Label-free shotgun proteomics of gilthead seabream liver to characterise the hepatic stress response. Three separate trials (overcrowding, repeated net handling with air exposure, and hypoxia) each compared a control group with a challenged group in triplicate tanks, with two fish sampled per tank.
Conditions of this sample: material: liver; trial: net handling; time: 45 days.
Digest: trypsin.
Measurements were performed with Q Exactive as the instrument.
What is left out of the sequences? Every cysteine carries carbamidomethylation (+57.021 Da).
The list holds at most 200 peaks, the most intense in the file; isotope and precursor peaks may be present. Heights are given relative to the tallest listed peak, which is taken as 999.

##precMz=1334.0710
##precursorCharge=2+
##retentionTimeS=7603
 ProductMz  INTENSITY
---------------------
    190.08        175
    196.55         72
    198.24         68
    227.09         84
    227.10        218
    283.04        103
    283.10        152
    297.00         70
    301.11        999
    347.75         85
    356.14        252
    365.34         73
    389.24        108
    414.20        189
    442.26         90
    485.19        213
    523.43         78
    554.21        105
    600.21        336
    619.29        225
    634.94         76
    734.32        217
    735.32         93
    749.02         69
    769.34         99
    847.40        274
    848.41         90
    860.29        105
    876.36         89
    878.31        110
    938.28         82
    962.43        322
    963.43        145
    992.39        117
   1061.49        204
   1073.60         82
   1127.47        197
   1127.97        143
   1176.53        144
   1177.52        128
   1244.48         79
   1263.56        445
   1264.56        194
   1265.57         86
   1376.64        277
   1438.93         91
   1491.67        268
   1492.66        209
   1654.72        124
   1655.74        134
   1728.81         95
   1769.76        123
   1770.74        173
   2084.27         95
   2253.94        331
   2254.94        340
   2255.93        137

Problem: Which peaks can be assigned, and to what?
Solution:
ion	m/z
y(3)	389.24
y(5)	619.29
y(6)	734.32
y(7)	847.40
y(8)	962.43
y(9)	1061.49
y(10)	1176.53
y(11)	1263.56
y(12)	1376.64
y(13)	1491.67
y(14)	1654.72
y(15)	1769.76
y(19)	2253.94
y(19)(2+)	1127.47
b(3)	301.11
b(4)	414.20
b(7)	769.34
b(3)-18	283.10
int PE	227.10
int PEE	356.14
int PEEE	485.19
int PEEED	600.21
y(6) isotope	735.32
y(7) isotope	848.41
y(8) isotope	963.43
y(19)(2+) isotope	1127.97
y(10) isotope	1177.52
y(11) isotope	1264.56
y(11) 2nd isotope	1265.57
y(14) isotope	1655.74
y(19) isotope	2254.94
y(19) 2nd isotope	2255.93

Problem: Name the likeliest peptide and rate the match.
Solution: DGQLPEEEDYDLSDVDLDDDLEK [near certain, 99%]

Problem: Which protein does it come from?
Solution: Protein disulfide-isomerase A6 (PDIA6, A0A671WDS1), residues 421 to 443.

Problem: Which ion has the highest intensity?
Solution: The peak at m/z 301.11 is b(3): the first 3 residues (DGQ), charge 1+.

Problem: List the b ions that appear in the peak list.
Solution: b3, b4 and b7.